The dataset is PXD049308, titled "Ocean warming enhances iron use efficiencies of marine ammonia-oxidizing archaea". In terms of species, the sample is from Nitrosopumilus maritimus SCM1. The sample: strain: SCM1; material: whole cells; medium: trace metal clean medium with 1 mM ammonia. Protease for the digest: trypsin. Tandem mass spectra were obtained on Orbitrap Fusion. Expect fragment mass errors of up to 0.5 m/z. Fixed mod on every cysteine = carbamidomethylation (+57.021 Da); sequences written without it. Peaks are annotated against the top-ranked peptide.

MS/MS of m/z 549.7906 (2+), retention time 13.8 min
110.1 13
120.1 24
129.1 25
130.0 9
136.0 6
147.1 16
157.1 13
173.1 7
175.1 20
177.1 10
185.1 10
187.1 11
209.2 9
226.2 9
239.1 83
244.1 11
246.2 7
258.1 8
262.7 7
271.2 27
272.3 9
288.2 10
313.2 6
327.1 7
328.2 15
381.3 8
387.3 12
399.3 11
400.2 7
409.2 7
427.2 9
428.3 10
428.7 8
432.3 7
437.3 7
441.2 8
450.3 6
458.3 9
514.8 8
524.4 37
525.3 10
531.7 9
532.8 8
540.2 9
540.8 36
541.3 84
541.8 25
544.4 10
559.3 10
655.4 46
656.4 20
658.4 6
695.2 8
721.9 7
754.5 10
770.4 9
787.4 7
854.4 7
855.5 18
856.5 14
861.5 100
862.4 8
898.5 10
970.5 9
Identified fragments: y1 +R = 175.1 | y2 +L = 288.2 | y3 +V = 387.3 | y4 +H = 524.4 | y4++ = 262.7 | y5 +M = 655.4 | y6 +V = 754.5 | y7 +T = 855.5 | y7++ = 428.3 | y8 +D = 970.5 | b2 +QD = 244.1 | y1-H2O = 157.1 | y2-NH3 = 271.2 | b2-H2O = 226.2 | b3-H2O = 327.1 | b3-NH3 = 328.2 | b4-NH3 = 427.2 | b6-NH3 = 695.2 | prec-H2O++ = 540.8 | imm H = 110.1 | y4 iso1 = 525.3 | y5 iso1 = 656.4
Candidate: QDTVMHVLR
ID confidence: almost certain, 99%
Could also be: n/a
PTMs: none
Theoretical neutral mass: 1097.5652 Da
Matched intensity: 35%
Organism: Nitrosopumilus maritimus
Order not fixed by the main ion series: none